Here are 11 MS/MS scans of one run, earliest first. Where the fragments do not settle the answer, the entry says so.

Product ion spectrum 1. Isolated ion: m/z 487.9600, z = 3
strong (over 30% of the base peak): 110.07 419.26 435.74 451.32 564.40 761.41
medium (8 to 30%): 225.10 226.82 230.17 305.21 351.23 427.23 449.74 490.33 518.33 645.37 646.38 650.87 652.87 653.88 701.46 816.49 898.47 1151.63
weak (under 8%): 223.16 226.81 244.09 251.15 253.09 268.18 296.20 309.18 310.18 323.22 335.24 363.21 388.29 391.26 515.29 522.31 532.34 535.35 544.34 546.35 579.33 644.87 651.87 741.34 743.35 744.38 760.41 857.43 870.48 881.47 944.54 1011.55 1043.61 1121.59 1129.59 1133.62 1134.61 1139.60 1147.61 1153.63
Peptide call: [TMTpro]-NVQDHLK[TMTpro] (confidence 0.99)
Elemental formula: C52[13C]14H110N14[15N]4O18
Calculated mass: 1460.8597 Da
Precursor mass error: -1.0 ppm
Fragment matches:
451.32  y1
564.40  y2
701.46  y3
351.23  y3 2+
816.49  y4
944.54  y5
1043.61  y6
522.31  y6 2+
419.26  b1
518.33  b2
646.38  b3
761.41  b4
898.47  b5
449.74  b5 2+
1011.55  b6
744.38  b4-NH3
391.26  a1
490.33  a2
870.48  a5
223.16  int. HL-CO
225.10  int. DH-CO
244.09  int. QD
251.15  int. HL
253.09  int. DH
110.07  imm. H
305.21  whole tag

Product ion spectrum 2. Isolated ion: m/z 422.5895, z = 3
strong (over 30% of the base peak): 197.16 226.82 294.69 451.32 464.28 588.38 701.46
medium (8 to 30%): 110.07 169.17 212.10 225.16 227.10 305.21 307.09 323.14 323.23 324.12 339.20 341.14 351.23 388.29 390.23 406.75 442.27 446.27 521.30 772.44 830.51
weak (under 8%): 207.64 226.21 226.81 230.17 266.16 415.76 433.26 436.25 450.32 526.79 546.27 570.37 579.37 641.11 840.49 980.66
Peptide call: [TMTpro]-EELTRRR selected as M+2 (confidence 0.75)
Fragment matches:
588.38  y4
294.69  y4 2+
701.46  y5
351.23  y5 2+
830.51  y6
415.76  y6 2+
570.37  y4-H2O
406.75  y6-H2O 2+

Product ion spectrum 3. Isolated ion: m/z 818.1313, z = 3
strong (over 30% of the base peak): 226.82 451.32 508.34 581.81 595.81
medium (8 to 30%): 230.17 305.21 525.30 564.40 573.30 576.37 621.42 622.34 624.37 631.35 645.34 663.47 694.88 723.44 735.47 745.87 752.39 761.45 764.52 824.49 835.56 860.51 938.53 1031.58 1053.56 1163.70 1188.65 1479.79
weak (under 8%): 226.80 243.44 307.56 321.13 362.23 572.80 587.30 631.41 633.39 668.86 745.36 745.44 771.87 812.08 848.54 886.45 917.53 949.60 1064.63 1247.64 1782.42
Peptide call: [TMTpro]-GYVVTNN[Deamidated]HVVDNATVIK[TMTpro] (confidence 0.90); else [TMTpro]-GYVVTN[Deamidated]NHVVDNATVIK[TMTpro] (confidence 0.05)
The fragments leave the site open.
Elemental formula: C97[13C]14H180N24[15N]4O33
Calculated mass: 2451.3619 Da
Precursor mass error: +4.2 ppm
Fragment matches for the leading candidate:
451.32  y1
564.40  y2
663.47  y3
764.52  y4
835.56  y5
949.60  y6
1064.63  y7
1163.70  y8
362.23  b1
525.30  b2
624.37  b3
723.44  b4
824.49  b5
938.53  b6
1053.56  b7
595.81  b8 2+
645.34  b9 2+
694.88  b10 2+
752.39  b11 2+
587.30  b8-NH3 2+
886.45  b14-H2O 2+
305.21  whole tag

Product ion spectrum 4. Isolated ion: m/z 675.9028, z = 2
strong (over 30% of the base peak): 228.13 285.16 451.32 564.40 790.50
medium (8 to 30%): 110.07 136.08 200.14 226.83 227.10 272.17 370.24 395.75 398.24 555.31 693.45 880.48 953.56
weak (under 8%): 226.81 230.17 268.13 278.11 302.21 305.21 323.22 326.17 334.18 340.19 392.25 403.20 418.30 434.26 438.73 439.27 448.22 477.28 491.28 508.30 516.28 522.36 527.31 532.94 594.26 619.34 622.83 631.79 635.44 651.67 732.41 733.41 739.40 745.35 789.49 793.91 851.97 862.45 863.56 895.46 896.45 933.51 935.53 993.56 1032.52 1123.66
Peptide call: NIGIYPEIK[TMTpro] (confidence 0.99)
Elemental formula: C57[13C]7H104N12[15N]2O17
Calculated mass: 1349.7879 Da
Precursor mass error: +2.3 ppm
Fragment matches:
451.32  y1
564.40  y2
693.45  y3
790.50  y4
395.75  y4 2+
953.56  y5
477.28  y5 2+
1123.66  y7
228.13  b2
285.16  b3
398.24  b4
268.13  b3-NH3
200.14  a2
370.24  a4
227.10  int. PE
334.18  int. GIY
340.19  int. PEI
136.08  imm. Y
305.21  whole tag

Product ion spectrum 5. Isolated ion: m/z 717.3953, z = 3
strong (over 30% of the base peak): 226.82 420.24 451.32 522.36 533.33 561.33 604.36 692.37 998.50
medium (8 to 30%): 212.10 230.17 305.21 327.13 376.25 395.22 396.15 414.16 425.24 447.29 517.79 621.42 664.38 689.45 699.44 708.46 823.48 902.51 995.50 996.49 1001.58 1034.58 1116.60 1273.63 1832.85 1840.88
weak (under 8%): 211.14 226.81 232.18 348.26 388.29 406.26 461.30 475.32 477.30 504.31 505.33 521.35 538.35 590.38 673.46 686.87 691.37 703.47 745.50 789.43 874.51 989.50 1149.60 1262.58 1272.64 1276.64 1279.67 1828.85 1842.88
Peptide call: [TMTpro]-AAGGMPLVDPNDSVAK[TMTpro] (confidence 0.99)
Elemental formula: C81[13C]14H158N20[15N]4O29S
Calculated mass: 2149.1698 Da
Precursor mass error: -2.7 ppm
Fragment matches:
451.32  y1
522.36  y2
621.42  y3
708.46  y4
823.48  y5
1034.58  y7
517.79  y7 2+
1149.60  y8
376.25  b1
447.29  b2
504.31  b3
561.33  b4
692.37  b5
789.43  b6
902.51  b7
1001.58  b8
1116.60  b9
505.33  y2-NH3
348.26  a1
664.38  a5
874.51  a7
211.14  int. PL
212.10  int. PN
327.13  int. DPN
414.16  int. PNDS
425.24  int. PLVD
305.21  whole tag

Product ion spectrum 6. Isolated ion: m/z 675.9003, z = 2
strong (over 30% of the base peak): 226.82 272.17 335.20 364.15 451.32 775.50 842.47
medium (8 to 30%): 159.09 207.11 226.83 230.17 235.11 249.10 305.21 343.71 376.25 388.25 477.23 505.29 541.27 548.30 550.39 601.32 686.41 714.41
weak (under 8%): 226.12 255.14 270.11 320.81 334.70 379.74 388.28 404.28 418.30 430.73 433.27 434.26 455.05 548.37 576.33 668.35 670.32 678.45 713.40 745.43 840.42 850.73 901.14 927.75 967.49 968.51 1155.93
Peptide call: SFEIVPQVK[TMTpro] (confidence 0.99)
Elemental formula: C57[13C]7H104N12[15N]2O17
Calculated mass: 1349.7879 Da
Precursor mass error: -1.4 ppm
Fragment matches:
451.32  y1
550.39  y2
678.45  y3
775.50  y4
388.25  y4 2+
235.11  b2
364.15  b3
477.23  b4
379.74  y4-NH3 2+
207.11  a2
305.21  whole tag

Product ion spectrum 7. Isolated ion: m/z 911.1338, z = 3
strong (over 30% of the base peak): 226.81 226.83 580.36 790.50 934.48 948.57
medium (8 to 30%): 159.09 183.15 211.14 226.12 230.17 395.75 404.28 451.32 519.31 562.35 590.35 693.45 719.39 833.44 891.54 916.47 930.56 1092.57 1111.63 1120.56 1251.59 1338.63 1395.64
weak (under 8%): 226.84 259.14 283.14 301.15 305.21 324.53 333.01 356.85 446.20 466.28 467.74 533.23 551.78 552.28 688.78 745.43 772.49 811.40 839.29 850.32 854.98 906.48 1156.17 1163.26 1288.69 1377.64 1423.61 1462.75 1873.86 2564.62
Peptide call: [TMTpro]-VN[Deamidated]AENTWMSGPQYGTPIEK[TMTpro] (confidence 0.99)
Elemental formula: C109[13C]14H189N25[15N]4O38S
Calculated mass: 2730.3820 Da
Precursor mass error: -0.9 ppm
Fragment matches:
451.32  y1
580.36  y2
693.45  y3
790.50  y4
395.75  y4 2+
891.54  y5
948.57  y6
1111.63  y7
404.28  b1
519.31  b2
590.35  b3
719.39  b4
833.44  b5
934.48  b6
1120.56  b7
1251.59  b8
1338.63  b9
1395.64  b10
772.49  y4-H2O
930.56  y6-H2O
466.28  y6-NH3 2+
916.47  b6-H2O
1377.64  b10-H2O
562.35  a3
906.48  a6
1092.57  a7
183.15  int. PI-CO
211.14  int. PI
226.12  int. PQ
283.14  int. GPQ
446.20  int. GPQY
159.09  imm. W
305.21  whole tag

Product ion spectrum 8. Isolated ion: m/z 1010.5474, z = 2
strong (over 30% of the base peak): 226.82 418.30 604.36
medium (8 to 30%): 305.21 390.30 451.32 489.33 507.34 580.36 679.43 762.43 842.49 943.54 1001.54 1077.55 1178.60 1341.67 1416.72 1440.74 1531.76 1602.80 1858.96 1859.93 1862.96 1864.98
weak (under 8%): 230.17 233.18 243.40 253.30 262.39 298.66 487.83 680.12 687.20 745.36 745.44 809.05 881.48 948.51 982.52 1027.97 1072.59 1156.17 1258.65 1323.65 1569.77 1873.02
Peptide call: [TMTpro]-LAN[Deamidated]GTWETYVEK[TMTpro] (confidence 0.99)
Elemental formula: C80[13C]14H144N16[15N]4O28
Calculated mass: 2019.0810 Da
Precursor mass error: -0.4 ppm
Fragment matches:
451.32  y1
580.36  y2
679.43  y3
842.49  y4
943.54  y5
1072.59  y6
1258.65  y7
1416.72  y9
1531.76  y10
1602.80  y11
418.30  b1
489.33  b2
604.36  b3
762.43  b5
948.51  b6
1077.55  b7
1178.60  b8
1341.67  b9
1440.74  b10
1569.77  b11
1323.65  b9-H2O
390.30  a1
1001.54  parent-H2O 2+
305.21  whole tag

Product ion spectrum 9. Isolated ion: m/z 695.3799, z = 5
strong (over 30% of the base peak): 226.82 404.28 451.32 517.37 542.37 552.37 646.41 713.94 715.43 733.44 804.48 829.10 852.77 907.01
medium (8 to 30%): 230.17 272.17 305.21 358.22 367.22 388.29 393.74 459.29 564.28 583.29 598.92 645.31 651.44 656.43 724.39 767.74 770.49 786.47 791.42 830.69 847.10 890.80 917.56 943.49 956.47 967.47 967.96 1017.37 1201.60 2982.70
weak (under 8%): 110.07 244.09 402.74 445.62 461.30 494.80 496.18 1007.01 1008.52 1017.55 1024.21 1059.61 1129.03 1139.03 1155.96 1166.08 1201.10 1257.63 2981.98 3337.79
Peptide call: [TMTpro]-VLESAIANAEHNDGADIDDLK[TMTpro]VTK[TMTpro], carrying a sodium ion in place of a proton (+21.982 Da) at an undetermined site (confidence 0.90)
Fragment matches:
451.32  y1
552.37  y2
651.44  y3
542.37  y4 2+
598.92  y5 2+
656.43  y6 2+
713.94  y7 2+
770.49  y8 2+
1017.55  y13 2+
724.39  y14 3+
829.10  y17 3+
852.77  y18 3+
404.28  b1
517.37  b2
646.41  b3
733.44  b4
804.48  b5
917.56  b6
967.47  b16 2+
1139.03  b19 2+
715.43  b4-H2O
786.47  b5-H2O
244.09  int. GAD
110.07  imm. H
305.21  whole tag
967.96  b16 2+ iso1

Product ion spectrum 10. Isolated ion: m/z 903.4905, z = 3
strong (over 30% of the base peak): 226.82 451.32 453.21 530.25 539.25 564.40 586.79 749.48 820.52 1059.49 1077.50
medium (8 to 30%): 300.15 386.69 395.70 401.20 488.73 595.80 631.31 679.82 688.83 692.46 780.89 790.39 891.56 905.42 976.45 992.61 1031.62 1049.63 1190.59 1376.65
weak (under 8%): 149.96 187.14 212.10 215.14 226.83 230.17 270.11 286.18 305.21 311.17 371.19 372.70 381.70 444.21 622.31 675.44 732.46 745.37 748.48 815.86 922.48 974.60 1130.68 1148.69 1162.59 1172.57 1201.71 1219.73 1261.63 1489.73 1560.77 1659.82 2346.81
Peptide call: [TMTpro]-SGET[Dehydrated]EDATIADLAVGTAAGQIK[TMTpro] (confidence 0.35); else [TMTpro]-S[Dehydrated]GETEDATIADLAVGTAAGQIK[TMTpro] (confidence 0.25); else [TMTpro]-SGE[Dehydrated]TEDATIADLAVGTAAGQIK[TMTpro] (confidence 0.15); else [TMTpro]-SGETE[Dehydrated]DATIADLAVGTAAGQIK[TMTpro] (confidence 0.15)
The fragments leave the site open.
Fragment matches for the leading candidate:
451.32  y1
564.40  y2
692.46  y3
749.48  y4
820.52  y5
891.56  y6
992.61  y7
1049.63  y8
1148.69  y9
1219.73  y10
790.39  b5
905.42  b6
976.45  b7
1077.50  b8
1190.59  b9
1261.63  b10
1376.65  b11
1489.73  b12
1560.77  b13
675.44  y3-NH3
732.46  y4-NH3
974.60  y7-H2O
1031.62  y8-H2O
1130.68  y9-H2O
1201.71  y10-H2O
1059.49  b8-H2O
1172.57  b9-H2O
1162.59  a9
187.14  int. TI-CO
215.14  int. TI
270.11  int. GET[Dehydrated]
286.18  int. ATI
300.15  int. IAD
371.19  int. ADLA
401.20  int. DATI
305.21  whole tag

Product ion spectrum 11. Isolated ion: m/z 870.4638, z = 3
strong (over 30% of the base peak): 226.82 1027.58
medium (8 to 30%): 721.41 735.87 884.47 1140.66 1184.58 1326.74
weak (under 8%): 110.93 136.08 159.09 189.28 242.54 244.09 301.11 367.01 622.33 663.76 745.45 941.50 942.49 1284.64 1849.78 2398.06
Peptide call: [TMTpro]-STQ[Deamidated]VYGQDVWLPAETLDLIR (confidence 0.85)
Elemental formula: C112[13C]7H186N26[15N]2O37
Calculated mass: 2608.3709 Da
Precursor mass error: -0.5 ppm
Fragment matches:
1027.58  y9
1140.66  y10
1326.74  y11
622.33  b3
721.41  b4
884.47  b5
941.50  b6
1184.58  b8
244.09  int. QD
301.11  int. GQD
136.08  imm. Y
159.09  imm. W

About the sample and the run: Proteins were digested with trypsin. Spectra from Orbitrap Fusion Lumos.